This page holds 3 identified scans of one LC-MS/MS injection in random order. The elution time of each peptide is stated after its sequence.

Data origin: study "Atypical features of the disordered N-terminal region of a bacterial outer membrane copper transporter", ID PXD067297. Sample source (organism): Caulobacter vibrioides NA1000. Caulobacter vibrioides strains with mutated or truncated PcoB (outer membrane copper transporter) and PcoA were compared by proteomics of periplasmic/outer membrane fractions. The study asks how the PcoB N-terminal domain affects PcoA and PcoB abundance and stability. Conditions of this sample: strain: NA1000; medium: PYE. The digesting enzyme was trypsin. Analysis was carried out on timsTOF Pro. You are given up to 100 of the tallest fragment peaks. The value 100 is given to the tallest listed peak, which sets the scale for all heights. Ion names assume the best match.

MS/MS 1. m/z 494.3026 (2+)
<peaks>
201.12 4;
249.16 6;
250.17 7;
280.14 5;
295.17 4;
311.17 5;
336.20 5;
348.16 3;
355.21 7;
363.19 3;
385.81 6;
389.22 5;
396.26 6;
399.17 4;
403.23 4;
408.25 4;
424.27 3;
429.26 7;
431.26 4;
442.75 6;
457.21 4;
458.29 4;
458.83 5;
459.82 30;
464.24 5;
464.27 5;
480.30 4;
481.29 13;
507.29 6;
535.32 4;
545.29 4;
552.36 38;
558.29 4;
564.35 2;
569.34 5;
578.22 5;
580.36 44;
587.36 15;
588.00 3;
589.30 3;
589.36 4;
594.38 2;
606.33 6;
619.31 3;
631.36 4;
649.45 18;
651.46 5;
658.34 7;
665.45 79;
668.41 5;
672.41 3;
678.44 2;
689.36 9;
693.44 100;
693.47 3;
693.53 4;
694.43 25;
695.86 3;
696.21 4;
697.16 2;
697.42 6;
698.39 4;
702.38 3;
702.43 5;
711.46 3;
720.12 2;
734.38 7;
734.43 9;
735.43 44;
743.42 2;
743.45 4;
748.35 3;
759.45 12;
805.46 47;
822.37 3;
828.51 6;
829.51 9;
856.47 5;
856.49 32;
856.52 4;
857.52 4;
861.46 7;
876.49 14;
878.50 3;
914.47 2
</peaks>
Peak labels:
y3 +LYI 408.25
y5 +GV 564.35
b4 424.27
b5 +G 481.29
b6 +V 580.36
b7 +L 693.44
b8 +Y 856.49
y8-NH3(2+) 429.26
b5-NH3 464.27
a6 552.36
a7 665.45
a8 828.51
int PGGV 311.17
Sequence: LRPGGVLYI - 0.90
Recorded at 40.2 min

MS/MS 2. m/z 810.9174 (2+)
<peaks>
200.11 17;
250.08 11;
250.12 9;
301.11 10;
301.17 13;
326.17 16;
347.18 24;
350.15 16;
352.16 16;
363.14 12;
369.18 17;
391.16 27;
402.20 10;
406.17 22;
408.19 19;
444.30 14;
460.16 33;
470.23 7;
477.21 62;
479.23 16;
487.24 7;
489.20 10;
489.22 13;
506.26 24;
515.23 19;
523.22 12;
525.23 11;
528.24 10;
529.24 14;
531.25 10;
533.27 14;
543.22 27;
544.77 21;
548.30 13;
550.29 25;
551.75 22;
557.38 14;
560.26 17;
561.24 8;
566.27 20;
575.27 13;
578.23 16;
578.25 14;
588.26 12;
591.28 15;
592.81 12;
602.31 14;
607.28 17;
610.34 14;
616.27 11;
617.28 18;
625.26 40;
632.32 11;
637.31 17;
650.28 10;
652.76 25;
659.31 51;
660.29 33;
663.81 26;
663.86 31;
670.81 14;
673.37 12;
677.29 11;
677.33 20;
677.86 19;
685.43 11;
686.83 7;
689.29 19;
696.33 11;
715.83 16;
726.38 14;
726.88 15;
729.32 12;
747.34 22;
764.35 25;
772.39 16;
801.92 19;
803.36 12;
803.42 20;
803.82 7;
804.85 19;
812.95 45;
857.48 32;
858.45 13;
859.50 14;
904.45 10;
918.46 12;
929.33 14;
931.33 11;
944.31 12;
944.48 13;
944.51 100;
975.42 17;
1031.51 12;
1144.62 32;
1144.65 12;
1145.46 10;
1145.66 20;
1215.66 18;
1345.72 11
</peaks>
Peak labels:
y4 444.30
y5 +L 557.38
y6 +Q 685.43
y8 +N[+0.9840]G 857.48
y9 +S 944.51
y11 +TV 1144.62
y12 +A 1215.66
b3 +NYQ 406.17
b4 +A 477.21
b5 +T 578.25
b6 +V 677.33
b7 +S 764.35
y13-NH3(2+) 663.86
b5-NH3 561.24
b6-H2O 659.31
b6-NH3 660.29
b7-NH3 747.34
a2 250.12
prec-H2O(2+) 801.92
Sequence: NYQATVSN[+0.9840]GQLGVLR - 0.90
Recorded at 32.9 min

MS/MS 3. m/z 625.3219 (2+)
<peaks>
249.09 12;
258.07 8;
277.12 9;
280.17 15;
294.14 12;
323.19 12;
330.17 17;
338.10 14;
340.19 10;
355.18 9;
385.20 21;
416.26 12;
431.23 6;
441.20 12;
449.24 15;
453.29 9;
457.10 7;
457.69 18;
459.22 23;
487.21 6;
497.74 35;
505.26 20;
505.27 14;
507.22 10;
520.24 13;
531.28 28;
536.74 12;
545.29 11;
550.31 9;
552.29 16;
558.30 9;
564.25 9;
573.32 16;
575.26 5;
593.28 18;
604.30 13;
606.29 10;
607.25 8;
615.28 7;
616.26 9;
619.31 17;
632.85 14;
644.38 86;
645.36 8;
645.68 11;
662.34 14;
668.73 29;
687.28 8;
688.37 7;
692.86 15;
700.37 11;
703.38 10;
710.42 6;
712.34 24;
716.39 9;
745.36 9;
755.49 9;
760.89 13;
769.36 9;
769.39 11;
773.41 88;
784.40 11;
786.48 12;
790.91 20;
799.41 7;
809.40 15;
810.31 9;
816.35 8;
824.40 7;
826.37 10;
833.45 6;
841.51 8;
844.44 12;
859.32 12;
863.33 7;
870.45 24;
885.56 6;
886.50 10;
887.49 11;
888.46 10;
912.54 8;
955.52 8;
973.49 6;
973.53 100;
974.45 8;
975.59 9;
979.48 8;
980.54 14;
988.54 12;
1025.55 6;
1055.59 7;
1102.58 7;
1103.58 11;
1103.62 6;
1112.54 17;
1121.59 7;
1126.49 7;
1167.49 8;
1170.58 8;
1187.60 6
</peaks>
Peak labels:
y3 +QIR 416.26
y4 +D 531.28
y5 +L 644.38
y6 +E 773.41
y7 +I 886.50
y8 +S 973.53
y9 +E 1102.58
b2 +FE 277.12
b5 +SIE 606.29
y8-H2O 955.52
b4-H2O 459.22
Sequence: FESIELDQIR - 0.99
Recorded at 37.6 min